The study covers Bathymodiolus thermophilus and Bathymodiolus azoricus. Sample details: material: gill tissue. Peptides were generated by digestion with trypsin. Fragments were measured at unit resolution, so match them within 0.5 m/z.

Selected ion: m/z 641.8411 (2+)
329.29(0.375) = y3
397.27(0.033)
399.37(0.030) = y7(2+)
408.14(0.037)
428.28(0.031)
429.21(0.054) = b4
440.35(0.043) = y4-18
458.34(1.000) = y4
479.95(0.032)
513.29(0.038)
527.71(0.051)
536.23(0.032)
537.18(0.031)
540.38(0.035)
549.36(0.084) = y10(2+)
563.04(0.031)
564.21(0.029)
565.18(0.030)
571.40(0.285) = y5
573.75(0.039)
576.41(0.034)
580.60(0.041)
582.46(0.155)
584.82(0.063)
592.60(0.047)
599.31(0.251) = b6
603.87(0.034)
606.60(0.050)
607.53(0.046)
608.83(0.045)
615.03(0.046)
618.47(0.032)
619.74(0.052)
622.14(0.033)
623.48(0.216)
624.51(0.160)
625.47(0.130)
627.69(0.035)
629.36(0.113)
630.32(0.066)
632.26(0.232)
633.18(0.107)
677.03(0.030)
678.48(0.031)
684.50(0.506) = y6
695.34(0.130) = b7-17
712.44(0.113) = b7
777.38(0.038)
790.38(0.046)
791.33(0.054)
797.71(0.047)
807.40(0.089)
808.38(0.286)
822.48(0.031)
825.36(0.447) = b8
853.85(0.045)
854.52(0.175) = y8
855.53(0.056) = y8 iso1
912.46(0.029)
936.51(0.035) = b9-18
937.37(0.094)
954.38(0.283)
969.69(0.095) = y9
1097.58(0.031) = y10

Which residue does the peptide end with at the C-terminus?
That is arginine (R).

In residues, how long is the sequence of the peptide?
Residue count: 12.

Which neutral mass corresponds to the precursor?
1281.668 Da, found by subtracting 1.00728 from the m/z and multiplying the difference by 2.

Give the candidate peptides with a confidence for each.
NAQDGILIEPGR (high, 99%)

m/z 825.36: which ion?
m/z 825.36 represents b8, namely the first 8 residues (NAQDGILI), charge 1+.

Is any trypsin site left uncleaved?
There are none.

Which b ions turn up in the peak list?
b4, b6, b7 and b8.